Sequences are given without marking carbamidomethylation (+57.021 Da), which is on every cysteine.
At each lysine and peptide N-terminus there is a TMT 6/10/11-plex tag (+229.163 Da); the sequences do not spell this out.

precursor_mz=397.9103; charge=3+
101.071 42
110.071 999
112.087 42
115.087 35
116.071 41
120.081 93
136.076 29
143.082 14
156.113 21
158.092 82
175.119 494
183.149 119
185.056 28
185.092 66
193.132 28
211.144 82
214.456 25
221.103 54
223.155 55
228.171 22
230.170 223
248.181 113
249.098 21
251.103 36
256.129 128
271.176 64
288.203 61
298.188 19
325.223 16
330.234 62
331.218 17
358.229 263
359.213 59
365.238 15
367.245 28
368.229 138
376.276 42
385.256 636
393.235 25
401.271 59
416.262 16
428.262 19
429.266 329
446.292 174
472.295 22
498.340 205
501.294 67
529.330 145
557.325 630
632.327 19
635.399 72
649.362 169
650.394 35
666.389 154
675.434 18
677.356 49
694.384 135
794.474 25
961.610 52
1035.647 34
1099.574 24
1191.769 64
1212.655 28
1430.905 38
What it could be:
1. QAQHLPLR (confidence 99%)
Modified residues: only the fixed ones; Calculated mass: 1190.7087 Da; Explained intensity: 74%; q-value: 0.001
Matched peaks:
101.071: Q immonium
110.071: H immonium
112.087: R-NH3 immonium
158.092: y1-NH3
175.119: y1
183.149: int(LP-CO)
193.132: y3(2+)
211.144: int(LP)
230.170: whole tag
271.176: y2-NH3
288.203: y2
330.234: a1
358.229: b1
367.245: y3-H2O
368.229: y3-NH3
385.256: y3
401.271: a2
429.266: b2
498.340: y4
529.330: a3
557.325: b3
635.399: y5
666.389: a4
677.356: b4-NH3
694.384: b4

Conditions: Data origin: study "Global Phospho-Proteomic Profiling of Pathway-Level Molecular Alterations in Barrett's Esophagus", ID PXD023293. Sample origin: Homo sapiens. Sample details: material: esophageal biopsy; multiplexed: Barrett's esophagus, paired adjacent normal and non-Barrett's control biopsies. The protein sample was treated with trypsin for digestion. The instrument used was Q Exactive HF-X. Processing: isotope clusters collapsed and converted to charge 1; other peaks left as measured.